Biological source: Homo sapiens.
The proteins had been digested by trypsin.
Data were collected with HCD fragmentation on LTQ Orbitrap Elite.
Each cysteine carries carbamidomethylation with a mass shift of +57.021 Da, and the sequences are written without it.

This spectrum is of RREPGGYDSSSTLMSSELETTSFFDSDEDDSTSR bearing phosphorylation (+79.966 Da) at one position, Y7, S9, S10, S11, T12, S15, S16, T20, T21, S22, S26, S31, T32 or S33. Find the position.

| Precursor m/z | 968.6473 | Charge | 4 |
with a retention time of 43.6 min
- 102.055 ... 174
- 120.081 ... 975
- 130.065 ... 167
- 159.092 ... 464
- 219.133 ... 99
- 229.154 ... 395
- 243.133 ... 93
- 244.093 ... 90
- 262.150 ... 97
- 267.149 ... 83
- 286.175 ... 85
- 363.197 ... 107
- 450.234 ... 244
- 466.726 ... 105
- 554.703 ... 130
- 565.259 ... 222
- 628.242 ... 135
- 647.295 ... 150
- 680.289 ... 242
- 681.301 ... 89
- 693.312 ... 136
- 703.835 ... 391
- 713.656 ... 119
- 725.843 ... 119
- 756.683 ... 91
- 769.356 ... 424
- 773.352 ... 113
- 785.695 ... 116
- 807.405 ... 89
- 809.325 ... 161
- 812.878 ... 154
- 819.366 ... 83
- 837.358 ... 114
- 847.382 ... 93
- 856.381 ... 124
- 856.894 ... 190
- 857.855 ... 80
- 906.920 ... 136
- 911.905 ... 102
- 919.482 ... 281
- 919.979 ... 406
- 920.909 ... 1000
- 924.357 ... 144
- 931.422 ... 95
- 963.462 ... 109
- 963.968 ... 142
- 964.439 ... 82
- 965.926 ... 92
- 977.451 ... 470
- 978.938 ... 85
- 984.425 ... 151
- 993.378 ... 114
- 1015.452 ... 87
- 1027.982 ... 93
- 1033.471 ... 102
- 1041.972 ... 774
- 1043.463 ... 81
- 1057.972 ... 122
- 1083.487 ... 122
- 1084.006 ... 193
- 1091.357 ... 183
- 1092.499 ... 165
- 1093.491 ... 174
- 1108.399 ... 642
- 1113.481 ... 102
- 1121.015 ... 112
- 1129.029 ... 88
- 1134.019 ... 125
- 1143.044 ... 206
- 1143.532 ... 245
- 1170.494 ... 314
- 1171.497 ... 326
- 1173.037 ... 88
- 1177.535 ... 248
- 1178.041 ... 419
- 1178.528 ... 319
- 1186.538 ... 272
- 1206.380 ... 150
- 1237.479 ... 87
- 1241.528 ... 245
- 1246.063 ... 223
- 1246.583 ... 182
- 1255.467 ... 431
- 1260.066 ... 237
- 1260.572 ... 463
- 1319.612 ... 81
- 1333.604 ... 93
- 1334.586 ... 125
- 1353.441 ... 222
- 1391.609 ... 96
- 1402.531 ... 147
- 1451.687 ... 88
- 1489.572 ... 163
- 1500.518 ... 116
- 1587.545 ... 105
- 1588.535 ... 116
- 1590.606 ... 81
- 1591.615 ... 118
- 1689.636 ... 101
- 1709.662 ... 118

The ions b22++ at 1186.538, b23++ at 1260.066 and y11 at 1353.441 fit S26 and not S22. Placement on S26 fits b22++ at 1186.538, b23++ at 1260.066 and y11 at 1353.441; placement on T21 does not. Looking at y4 at 450.234, y5 at 565.259 and y6 at 680.289, the match is with S26, not with S31. The modified site is S26, giving RREPGGYDSSSTLMSSELETTSFFDS[Phospho]DEDDSTSR.

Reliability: 0.99
Fragment matches: b17++ = 920.909, imm(F) = 120.081, b19++ = 1041.972, y10-H3PO4 = 1108.399, b18++ = 977.451, b23++ isotope = 1260.572, y11-H3PO4 = 1255.467, b14++ = 769.356, b22-NH3++ = 1178.041, b13++ = 703.835, b22++ = 1186.538, b22-H2O++ = 1177.535, y4 = 450.234, y6 = 680.289, b23++ = 1260.066, y11 = 1353.441, y5 = 565.259, y9 = 1091.357, imm(E) = 102.055, b20++ = 1092.499, y13-H3PO4 = 1489.572, y7 = 809.325, b15++ = 812.878, y10 = 1206.380, b12++ = 647.295, y12-H3PO4 = 1402.531, y8 = 924.357, y11-H3PO4++ = 628.242, y10-H3PO4++ = 554.703, b21-H2O++ = 1134.019, b16++ = 856.381, b20-H2O++ = 1083.487, y14-H3PO4 isotope = 1591.615, y13 isotope = 1588.535, y12 = 1500.518, y9-H3PO4 = 993.378, y3 = 363.197, y13 = 1587.545, b17-H2O++ = 911.905, b19-NH3++ = 1033.471, y2 = 262.150, b8 = 931.422, b24++ = 1333.604, b16-H2O++ = 847.382, int(EL) = 243.133, y14-H3PO4 = 1590.606